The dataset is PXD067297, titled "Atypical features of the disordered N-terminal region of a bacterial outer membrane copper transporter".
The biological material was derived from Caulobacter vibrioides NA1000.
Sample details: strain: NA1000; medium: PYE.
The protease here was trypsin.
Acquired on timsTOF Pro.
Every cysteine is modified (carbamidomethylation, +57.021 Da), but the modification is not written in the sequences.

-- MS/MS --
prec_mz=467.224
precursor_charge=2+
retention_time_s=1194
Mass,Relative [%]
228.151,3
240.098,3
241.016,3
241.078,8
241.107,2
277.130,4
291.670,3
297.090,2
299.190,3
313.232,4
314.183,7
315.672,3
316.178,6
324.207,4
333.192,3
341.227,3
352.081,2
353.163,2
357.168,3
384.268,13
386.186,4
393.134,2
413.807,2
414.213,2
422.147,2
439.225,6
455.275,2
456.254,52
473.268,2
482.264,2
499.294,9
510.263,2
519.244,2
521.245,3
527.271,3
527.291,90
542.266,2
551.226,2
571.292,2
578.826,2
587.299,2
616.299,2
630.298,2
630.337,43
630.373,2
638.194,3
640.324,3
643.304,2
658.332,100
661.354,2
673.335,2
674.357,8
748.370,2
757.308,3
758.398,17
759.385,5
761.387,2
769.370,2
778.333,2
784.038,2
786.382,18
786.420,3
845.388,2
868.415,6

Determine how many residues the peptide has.
Its length is 8 residues.

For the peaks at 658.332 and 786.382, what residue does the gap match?
Measured gap 128.050 versus residue mass 128.059: a match to glutamine (Q).

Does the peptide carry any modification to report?
No, there is none to report.

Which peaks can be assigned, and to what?
- 341.23: b3
- 456.25: b4
- 527.29: b5
- 658.33: b6
- 786.38: b7
- 439.23: b4-NH3
- 510.26: b5-NH3
- 640.32: b6-H2O
- 769.37: b7-NH3
- 313.23: a3
- 499.29: a5
- 630.34: a6
- 758.40: a7

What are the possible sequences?
1. ARLDAMQE - 90%

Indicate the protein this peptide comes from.
Intermediate filament-like cell shape determinant creS (creS, A0A0H3CD98), residues 390 to 397.

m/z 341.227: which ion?
Ion b3 is the peak at m/z 341.227: the first 3 residues (ARL), charge 1+.

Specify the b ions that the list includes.
b3, b4, b5, b6 and b7.